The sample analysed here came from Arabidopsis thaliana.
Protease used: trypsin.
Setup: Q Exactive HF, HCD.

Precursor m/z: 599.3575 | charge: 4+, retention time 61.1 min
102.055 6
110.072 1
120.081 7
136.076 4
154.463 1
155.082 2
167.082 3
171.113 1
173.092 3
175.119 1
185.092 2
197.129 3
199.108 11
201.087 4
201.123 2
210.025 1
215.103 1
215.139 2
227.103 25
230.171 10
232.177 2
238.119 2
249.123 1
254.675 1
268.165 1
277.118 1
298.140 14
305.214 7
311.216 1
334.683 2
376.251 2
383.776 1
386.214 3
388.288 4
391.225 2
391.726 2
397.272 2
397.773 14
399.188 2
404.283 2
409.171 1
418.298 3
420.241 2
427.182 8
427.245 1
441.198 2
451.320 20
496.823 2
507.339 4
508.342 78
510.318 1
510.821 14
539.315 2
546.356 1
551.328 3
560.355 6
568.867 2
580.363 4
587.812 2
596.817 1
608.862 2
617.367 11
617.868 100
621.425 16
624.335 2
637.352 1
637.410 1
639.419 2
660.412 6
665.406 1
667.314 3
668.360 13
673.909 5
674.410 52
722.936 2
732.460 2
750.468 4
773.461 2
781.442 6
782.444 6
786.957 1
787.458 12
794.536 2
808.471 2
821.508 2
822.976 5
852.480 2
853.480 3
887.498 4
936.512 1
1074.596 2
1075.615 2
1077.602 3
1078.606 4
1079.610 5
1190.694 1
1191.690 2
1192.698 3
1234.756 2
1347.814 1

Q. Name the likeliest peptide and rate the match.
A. [TMTpro]-GK[TMTpro]PEVDLPEAEIGK[TMTpro]
Confidence: high

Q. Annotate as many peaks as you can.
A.
Imm-E 102.055
internal IG 171.113
internal EA-CO 173.092
internal PE-CO 199.108
internal EA 201.087
internal VD 215.103
internal PE 227.103
y2(2+) 254.675
internal PEA 298.140
tag ion 305.214
y3(2+) 311.216
b2(2+) 397.773
internal PEAE 427.182
internal PEVD 441.198
y1 451.320
y2 508.342
b4(2+) 510.821
b5(2+) 560.355
b6-H2O(2+) 608.862
b6(2+) 617.868
y3 621.425
b7-H2O(2+) 665.406
b7(2+) 674.410
b8(2+) 722.936
y4-H2O 732.460
y4 750.468
b9(2+) 787.458
b2 794.536
y5 821.508
b10(2+) 822.976
b11(2+) 887.498
b7 1347.814

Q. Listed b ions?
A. b2, b4, b5, b6, b7, b8, b9, b10 and b11.

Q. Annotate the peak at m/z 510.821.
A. The ion at m/z 510.821 is b4(2+), corresponding to the first 4 residues (GKPE), charge 2+.